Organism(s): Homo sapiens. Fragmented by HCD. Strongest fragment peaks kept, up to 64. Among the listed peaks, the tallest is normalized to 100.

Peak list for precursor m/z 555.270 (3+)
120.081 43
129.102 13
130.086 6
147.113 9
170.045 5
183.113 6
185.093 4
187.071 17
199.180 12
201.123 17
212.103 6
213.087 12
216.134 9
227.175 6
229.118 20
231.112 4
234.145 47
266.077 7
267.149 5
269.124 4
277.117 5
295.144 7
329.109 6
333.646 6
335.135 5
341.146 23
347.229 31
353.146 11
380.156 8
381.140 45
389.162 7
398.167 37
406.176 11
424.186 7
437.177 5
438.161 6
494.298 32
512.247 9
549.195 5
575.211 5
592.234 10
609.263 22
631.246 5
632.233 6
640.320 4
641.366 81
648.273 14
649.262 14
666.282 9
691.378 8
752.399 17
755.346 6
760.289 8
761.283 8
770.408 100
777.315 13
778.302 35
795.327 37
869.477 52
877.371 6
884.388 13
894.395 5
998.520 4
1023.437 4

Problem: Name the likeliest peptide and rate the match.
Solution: PDQGPNGEVEFFLSK
Reliability: 99%

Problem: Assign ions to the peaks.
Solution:
120.081 imm. F
129.102 y1-H2O
130.086 y1-NH3
147.113 y1
183.113 int. LS-H2O
185.093 a2
187.071 int. GE
201.123 int. LS
212.103 int. PN
213.087 b2
216.134 y2-H2O
229.118 int. EV
234.145 y2
267.149 int. FF-CO
269.124 int. GPN
277.117 int. EF
295.144 int. FF
341.146 b3
347.229 y3
380.156 b4-H2O
381.140 b4-NH3
398.167 b4
406.176 int. EFF-H2O
424.186 int. EFF
494.298 y4
592.234 b6-NH3
609.263 b6
641.366 y5
648.273 b7-H2O
649.262 b7-NH3
666.282 b7
752.399 y6-H2O
770.408 y6
777.315 b8-H2O
778.302 b8-NH3
795.327 b8
869.477 y7
877.371 b9-NH3
894.395 b9
998.520 y8
1023.437 b10

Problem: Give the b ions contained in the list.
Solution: b2, b3, b4, b6, b7, b8, b9 and b10.

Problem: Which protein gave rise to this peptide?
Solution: Protocadherin-12 (PCDH12, Q9NPG4), residues 271 to 285.

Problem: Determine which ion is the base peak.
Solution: The annotation at m/z 770.408 is y6, which stands for the last 6 residues (EFFLSK), charge 1+.

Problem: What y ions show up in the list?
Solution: y1, y2, y3, y4, y5, y6, y7 and y8.